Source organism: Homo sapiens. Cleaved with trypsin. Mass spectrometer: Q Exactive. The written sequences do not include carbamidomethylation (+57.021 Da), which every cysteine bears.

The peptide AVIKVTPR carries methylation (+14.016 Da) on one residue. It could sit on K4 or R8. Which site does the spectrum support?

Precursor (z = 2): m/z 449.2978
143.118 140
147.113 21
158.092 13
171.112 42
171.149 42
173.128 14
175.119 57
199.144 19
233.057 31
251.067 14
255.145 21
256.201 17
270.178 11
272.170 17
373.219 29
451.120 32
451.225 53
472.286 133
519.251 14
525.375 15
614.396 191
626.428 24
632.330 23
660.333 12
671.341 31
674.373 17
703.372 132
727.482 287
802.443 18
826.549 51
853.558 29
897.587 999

Take y1 at 175.119, y3 at 373.219 and y4 at 472.286: this evidence fits K4 and not R8. It is on K4, making the peptide AVIK(me)VTPR.

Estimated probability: 0.90
Fragment assignments: 143.118 a2, 158.092 y1-NH3, 171.112 b2, 175.119 y1, 255.145 y2-NH3, 256.201 a3, 272.170 y2, 373.219 y3, 472.286 y4, 525.375 b5, 614.396 y5, 626.428 b6, 727.482 y6, 826.549 y7, 897.587 prec